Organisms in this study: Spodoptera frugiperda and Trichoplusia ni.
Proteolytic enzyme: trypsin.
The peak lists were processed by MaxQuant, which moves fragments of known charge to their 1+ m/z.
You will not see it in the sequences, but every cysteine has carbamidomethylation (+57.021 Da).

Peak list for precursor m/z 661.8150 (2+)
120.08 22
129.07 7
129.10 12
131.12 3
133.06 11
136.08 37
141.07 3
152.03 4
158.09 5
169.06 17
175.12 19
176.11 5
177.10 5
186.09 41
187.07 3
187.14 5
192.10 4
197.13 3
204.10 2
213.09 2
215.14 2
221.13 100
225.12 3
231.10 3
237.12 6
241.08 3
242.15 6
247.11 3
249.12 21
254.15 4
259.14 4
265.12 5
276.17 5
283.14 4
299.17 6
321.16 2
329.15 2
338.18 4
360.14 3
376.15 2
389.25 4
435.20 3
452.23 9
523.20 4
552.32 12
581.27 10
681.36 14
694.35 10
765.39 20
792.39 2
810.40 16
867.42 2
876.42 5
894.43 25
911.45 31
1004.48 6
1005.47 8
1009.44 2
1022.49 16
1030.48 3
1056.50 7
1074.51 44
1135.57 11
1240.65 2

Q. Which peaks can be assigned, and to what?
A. 175.12 -> y1, 276.17 -> y2, 389.25 -> y3, 552.32 -> y4, 681.36 -> y5, 810.40 -> y6, 911.45 -> y7, 1074.51 -> y8, 249.12 -> b2, 158.09 -> y1-NH3, 259.14 -> y2-NH3, 792.39 -> y6-H2O, 1056.50 -> y8-H2O, 221.13 -> a2, 187.14 -> int. IT-CO, 197.13 -> int. IT-H2O, 213.09 -> int. TE-H2O, 215.14 -> int. IT, 231.10 -> int. TE, 237.12 -> int. YT-CO, 247.11 -> int. YT-H2O, 265.12 -> int. YT, 360.14 -> int. TEE, 523.20 -> int. YTEE, 120.08 -> immonium F, 136.08 -> immonium Y

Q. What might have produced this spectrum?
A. {"TFYTEEYITR": 0.99}

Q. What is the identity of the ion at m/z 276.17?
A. That peak, m/z 276.17, is y2: the last 2 residues (TR), charge 1+.